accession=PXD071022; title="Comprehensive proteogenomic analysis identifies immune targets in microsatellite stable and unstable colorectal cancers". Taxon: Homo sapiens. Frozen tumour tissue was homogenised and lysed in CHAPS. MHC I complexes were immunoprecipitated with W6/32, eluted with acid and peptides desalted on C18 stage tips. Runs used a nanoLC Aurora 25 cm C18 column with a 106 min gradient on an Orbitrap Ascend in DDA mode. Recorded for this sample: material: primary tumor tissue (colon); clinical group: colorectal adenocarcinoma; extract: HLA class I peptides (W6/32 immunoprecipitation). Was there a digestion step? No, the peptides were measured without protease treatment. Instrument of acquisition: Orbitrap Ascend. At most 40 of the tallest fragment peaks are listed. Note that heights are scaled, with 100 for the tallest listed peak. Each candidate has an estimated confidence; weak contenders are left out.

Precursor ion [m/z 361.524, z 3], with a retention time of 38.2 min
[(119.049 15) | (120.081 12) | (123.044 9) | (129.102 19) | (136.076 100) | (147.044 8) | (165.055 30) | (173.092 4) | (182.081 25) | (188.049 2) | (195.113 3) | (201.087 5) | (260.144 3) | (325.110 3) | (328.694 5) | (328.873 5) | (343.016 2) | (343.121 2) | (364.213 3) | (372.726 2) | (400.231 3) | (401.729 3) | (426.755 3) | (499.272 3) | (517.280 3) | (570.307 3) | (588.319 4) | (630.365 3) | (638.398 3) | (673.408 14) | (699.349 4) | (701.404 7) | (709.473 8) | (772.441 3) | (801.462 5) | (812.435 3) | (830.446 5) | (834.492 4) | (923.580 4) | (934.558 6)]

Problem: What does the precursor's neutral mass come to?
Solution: Using (m/z − 1.00728) × 3, the mass is 1081.550 Da.

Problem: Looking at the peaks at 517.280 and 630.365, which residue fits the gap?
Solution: The step is 113.085; leucine or isoleucine (L/I) has residue mass 113.084 and matches it.

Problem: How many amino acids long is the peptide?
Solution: Number of residues: 9.

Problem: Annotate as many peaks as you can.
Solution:
- 182.081: y1
- 260.144: b2
- 517.280: b4
- 630.365: b5
- 701.404: b6
- 830.446: b7
- 499.272: b4-H2O
- 812.435: b7-H2O
- 673.408: a6
- 173.092: int. AE-CO
- 201.087: int. AE
- 136.076: immonium Y

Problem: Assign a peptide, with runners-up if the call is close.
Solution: KMKEIAEAY
Assignment confidence: confident, 99%